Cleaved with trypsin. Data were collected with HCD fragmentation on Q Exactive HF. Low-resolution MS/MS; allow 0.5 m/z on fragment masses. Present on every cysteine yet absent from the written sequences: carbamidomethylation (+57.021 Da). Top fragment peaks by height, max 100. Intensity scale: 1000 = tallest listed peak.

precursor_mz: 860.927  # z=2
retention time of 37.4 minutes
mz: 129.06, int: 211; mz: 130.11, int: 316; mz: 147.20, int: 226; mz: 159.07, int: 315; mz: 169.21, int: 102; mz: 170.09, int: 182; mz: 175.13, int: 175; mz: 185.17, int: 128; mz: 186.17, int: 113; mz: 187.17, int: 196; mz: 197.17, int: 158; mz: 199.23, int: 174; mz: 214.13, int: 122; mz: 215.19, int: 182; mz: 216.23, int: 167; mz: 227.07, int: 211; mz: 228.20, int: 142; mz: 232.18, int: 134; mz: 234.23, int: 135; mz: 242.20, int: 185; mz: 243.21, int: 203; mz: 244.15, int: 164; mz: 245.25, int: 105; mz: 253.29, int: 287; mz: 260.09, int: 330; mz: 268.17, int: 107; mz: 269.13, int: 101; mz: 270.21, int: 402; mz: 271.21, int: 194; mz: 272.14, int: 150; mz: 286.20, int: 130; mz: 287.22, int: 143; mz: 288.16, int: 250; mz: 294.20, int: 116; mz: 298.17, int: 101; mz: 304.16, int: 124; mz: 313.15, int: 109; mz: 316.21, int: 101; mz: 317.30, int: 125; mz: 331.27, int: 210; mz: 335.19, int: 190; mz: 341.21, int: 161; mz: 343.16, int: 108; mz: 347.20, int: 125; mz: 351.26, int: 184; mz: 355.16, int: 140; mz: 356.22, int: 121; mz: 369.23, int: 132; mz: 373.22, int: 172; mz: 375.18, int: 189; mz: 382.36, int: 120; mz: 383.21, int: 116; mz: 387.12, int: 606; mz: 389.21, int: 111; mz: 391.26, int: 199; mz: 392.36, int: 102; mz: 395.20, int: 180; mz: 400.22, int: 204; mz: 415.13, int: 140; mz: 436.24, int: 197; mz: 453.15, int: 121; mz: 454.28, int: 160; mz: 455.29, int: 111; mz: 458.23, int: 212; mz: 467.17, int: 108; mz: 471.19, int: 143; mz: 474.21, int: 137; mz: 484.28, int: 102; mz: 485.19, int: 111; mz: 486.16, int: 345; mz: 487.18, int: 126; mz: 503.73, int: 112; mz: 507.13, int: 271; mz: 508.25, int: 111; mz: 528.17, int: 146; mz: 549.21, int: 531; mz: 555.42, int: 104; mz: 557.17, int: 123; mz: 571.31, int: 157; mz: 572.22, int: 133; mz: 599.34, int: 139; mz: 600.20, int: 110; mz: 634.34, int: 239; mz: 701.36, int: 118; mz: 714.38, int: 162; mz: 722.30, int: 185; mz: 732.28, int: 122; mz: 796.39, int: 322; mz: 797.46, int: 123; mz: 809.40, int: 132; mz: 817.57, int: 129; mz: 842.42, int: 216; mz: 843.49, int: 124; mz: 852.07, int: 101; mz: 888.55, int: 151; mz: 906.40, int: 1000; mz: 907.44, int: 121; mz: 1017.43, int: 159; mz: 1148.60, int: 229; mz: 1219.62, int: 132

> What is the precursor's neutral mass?
The neutral mass is 1719.839 Da, from (m/z − 1.00728) × 2.

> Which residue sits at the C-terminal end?
That is lysine (K).

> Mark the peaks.
906.40: y9, 270.21: b2-H2O, 260.09: a2, 130.11: y1-NH3, 507.13: y5, 288.16: b2, 1148.60: y11, 147.20: y1, 129.06: y1-H2O, 436.24: y4, 335.19: y3, 722.30: y7, 373.22: a3, 474.21: a4, 234.23: y2, 809.40: y8, 1219.62: y12, 907.44: y9 isotope, 508.25: y5 isotope, 555.42: b5-H2O, 484.28: b4-H2O, 852.07: precursor-H2O++

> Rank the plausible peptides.
WTLTANQPSSQATTSK
Confidence: confident, 99%